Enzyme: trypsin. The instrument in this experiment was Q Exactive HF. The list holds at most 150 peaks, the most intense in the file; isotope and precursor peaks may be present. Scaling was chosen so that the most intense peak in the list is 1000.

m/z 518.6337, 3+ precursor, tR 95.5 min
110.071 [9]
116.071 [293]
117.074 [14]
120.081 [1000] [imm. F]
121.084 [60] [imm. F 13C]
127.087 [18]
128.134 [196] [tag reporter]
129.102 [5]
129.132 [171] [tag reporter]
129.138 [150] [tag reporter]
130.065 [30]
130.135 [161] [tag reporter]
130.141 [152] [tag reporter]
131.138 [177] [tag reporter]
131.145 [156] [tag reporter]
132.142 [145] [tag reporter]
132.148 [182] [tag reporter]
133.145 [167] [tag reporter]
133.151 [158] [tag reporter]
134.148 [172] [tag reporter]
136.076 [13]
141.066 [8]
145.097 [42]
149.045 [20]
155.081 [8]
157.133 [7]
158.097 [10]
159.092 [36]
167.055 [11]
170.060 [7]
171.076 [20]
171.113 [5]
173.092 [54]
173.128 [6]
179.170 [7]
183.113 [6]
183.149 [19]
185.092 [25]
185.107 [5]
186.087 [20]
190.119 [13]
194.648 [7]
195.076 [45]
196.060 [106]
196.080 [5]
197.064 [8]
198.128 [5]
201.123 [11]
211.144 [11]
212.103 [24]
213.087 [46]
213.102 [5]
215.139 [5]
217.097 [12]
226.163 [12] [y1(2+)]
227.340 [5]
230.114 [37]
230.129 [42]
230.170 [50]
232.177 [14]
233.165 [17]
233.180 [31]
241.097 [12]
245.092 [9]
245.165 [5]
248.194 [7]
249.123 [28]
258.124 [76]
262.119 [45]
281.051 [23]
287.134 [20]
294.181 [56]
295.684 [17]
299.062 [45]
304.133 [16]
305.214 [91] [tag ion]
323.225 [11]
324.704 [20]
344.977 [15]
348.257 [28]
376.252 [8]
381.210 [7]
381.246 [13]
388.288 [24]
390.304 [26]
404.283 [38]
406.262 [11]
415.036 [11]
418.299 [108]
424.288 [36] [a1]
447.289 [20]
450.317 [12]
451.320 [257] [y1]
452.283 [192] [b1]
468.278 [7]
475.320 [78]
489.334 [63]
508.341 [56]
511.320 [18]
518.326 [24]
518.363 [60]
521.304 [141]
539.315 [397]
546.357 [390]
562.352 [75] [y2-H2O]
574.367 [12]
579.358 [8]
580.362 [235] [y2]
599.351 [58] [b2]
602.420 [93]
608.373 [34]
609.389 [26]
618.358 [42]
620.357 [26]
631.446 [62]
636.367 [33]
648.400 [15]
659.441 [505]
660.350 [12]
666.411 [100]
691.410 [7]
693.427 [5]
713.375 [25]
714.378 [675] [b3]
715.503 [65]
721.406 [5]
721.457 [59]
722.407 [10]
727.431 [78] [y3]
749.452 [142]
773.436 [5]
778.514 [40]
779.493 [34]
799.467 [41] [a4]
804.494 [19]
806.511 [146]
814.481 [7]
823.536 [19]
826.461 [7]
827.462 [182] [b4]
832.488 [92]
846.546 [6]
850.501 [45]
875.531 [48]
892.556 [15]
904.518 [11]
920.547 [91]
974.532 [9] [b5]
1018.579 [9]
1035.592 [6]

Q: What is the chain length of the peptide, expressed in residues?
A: It contains 7 residues.

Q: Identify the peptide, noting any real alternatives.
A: [+304.2071]-FFDLFEK[+304.2071] (prob. 98%)